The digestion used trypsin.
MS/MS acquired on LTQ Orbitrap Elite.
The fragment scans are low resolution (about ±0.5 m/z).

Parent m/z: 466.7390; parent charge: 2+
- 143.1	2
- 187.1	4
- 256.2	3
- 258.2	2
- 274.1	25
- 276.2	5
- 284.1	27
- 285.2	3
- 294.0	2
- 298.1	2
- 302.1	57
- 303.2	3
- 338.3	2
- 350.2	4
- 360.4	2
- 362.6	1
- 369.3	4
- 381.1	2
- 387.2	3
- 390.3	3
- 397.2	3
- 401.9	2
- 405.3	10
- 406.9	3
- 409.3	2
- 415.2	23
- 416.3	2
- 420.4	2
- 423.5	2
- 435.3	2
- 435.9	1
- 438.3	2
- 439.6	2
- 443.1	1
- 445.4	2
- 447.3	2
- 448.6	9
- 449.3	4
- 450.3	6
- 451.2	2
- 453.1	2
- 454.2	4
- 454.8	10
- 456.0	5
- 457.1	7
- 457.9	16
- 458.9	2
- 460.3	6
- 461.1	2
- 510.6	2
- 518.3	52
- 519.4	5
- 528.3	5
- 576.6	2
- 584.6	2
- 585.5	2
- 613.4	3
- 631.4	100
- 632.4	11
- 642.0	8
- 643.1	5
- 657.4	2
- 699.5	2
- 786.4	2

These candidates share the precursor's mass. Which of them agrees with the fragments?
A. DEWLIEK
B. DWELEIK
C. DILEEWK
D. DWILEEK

D, that is, DWILEEK. Totals of matched b and y ions: 4 for A, 4 for B, 2 for C and 10 for D.

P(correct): 99%
What each peak is: [(276.2, "y2"), (405.3, "y3"), (518.3, "y4"), (631.4, "y5"), (409.3, "y6++"), (302.1, "b2"), (415.2, "b3"), (528.3, "b4"), (657.4, "b5"), (786.4, "b6"), (258.2, "y2-H2O"), (613.4, "y5-H2O"), (284.1, "b2-H2O"), (397.2, "b3-H2O"), (274.1, "a2"), (457.9, "precursor-H2O++"), (416.3, "b3 13C"), (519.4, "y4 13C"), (632.4, "y5 13C")]